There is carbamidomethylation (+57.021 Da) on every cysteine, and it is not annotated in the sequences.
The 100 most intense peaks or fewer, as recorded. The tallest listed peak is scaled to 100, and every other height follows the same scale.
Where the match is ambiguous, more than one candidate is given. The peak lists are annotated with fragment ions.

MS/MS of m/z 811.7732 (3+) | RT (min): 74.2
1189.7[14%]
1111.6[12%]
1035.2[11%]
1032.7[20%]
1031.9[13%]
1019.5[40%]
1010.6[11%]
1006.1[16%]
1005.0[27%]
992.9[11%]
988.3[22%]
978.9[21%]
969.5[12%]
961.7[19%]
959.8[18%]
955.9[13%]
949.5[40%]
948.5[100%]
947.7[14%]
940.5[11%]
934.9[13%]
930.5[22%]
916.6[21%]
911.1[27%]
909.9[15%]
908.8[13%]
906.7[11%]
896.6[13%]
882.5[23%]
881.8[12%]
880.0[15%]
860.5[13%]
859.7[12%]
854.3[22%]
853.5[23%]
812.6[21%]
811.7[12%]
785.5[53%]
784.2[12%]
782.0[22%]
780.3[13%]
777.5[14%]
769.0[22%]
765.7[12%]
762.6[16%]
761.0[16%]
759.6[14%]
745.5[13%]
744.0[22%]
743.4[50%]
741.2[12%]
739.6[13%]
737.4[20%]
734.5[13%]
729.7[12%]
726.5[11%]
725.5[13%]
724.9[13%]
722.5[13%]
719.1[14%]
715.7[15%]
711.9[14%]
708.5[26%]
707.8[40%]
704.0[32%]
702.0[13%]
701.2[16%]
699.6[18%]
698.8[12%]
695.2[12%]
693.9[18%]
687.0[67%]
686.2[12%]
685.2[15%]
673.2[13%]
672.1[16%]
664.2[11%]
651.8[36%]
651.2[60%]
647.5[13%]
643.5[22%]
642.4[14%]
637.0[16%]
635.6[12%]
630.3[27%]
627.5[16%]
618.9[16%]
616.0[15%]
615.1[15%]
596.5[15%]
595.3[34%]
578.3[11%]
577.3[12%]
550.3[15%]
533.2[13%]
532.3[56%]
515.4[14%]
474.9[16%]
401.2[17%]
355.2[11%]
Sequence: none found
Precursor neutral mass: 2432.298 Da

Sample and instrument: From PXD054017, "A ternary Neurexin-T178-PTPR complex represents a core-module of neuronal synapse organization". Species in the dataset: Mus musculus and Rattus norvegicus. Conditions of this sample: material: brain membrane fraction; treatment: affinity purification with anti-NRX3; method: Orbitrap Elite, CID top10. Proteolysis was carried out with trypsin. Expect fragment mass errors of up to 0.5 m/z.